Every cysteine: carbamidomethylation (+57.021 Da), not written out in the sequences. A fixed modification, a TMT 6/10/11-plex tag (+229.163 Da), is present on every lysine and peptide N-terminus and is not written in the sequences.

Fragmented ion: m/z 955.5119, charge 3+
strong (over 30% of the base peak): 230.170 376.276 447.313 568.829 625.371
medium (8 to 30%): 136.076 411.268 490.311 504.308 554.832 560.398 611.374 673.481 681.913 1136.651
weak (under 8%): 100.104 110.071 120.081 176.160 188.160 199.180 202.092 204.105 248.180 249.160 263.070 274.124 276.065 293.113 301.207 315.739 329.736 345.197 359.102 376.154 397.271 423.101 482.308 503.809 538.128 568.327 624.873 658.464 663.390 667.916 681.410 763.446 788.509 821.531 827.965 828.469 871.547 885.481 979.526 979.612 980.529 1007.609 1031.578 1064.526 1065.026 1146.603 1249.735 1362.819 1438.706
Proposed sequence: AKYWELIYEDCM[Oxidation]DLIAK, 0.99
Intensity explained: 79%
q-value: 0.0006
Residues whose order the peaks leave open: C11-M12
Fragment matches:
376.276	y1
447.313	y2
560.398	y3
673.481	y4
788.509	y5
301.207	b1
658.464	b2
329.736	b2^2
821.531	b3
411.268	b3^2
1007.609	b4
504.308	b4^2
1136.651	b5
568.829	b5^2
1249.735	b6
625.371	b6^2
1362.819	b7
681.913	b7^2
763.446	b8^2
827.965	b9^2
885.481	b10^2
871.547	y6-64
1031.578	y7-64
1146.603	y8-64
1438.706	y10-64
979.612	a4
263.070	int M[Oxidation]D
276.065	int DC
293.113	int YE
376.154	int M[Oxidation]DL
423.101	int DCM[Oxidation]
538.128	int DCM[Oxidation]D
136.076	immonium Y
230.170	tag ion
828.469	b9^2 13C

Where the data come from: Organism: Mus musculus. Experimental condition: strain: C57BL/6 background; material: tibialis anterior muscle; health: mixed: healthy and Duchenne muscular dystrophy models; time: 80 weeks of age; multiplexed genotypes: wild type, mdx, mdx52 (3 mice each); fraction: IEF fraction 44. Protease used: trypsin. Instrument: Q Exactive, HCD.